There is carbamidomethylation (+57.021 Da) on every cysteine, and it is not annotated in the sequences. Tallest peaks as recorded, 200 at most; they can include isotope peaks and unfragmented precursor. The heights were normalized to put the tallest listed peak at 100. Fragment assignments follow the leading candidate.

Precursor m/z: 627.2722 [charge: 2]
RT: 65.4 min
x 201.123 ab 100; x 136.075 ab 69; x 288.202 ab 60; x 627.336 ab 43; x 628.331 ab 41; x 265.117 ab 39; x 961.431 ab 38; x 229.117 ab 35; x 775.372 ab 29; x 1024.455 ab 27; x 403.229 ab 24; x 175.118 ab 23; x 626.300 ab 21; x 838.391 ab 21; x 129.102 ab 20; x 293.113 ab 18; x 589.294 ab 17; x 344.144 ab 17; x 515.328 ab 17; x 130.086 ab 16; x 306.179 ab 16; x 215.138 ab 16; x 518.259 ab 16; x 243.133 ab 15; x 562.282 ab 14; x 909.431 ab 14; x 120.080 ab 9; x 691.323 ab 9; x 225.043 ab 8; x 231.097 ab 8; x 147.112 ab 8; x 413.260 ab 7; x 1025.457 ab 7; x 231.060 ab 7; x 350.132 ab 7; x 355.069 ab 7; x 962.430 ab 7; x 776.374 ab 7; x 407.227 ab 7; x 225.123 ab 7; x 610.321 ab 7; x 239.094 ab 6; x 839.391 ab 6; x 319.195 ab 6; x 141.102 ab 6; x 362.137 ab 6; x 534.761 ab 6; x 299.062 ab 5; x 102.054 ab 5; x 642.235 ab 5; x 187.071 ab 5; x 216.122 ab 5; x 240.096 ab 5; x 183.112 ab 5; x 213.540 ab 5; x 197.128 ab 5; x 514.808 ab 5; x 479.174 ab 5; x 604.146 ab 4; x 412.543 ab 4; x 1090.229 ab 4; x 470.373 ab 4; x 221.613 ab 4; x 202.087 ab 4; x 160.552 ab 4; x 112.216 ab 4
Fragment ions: {"175.118": "y1 +R", "288.202": "y2 +L", "403.229": "y3 +D", "518.259": "y4 +N[Deamidated]", "589.294": "y5 +A", "775.372": "y6 +W", "961.431": "y8 +GE", "293.113": "b2 +YE", "350.132": "b3 +G", "479.174": "b4 +E", "265.117": "a2", "187.071": "int(EG)", "201.123": "int(DL-CO)", "229.117": "int(DL)", "231.060": "int(N[Deamidated]D)", "344.144": "int(N[Deamidated]DL)", "102.054": "imm E", "136.075": "imm Y", "776.374": "y6 13C", "962.430": "y8 13C"}
Potential peptides:
#1 YEGEWAN[Deamidated]DLR (prob. 90%)
Mods: deamidation on N7
Elemental formula: C55H76N14O20
Calculated monoisotopic mass: 1252.5360 Da
Precursor mass error: -4.9 ppm
Intensity explained: 53%
Cleavages seen: 8 of 9
Species: Homo sapiens
Neutral mass: 1252.530 Da
Residues whose order the peaks leave open: Y1-E2

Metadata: Material from Homo sapiens was analysed. Digested with trypsin. Fragmentation | HCD.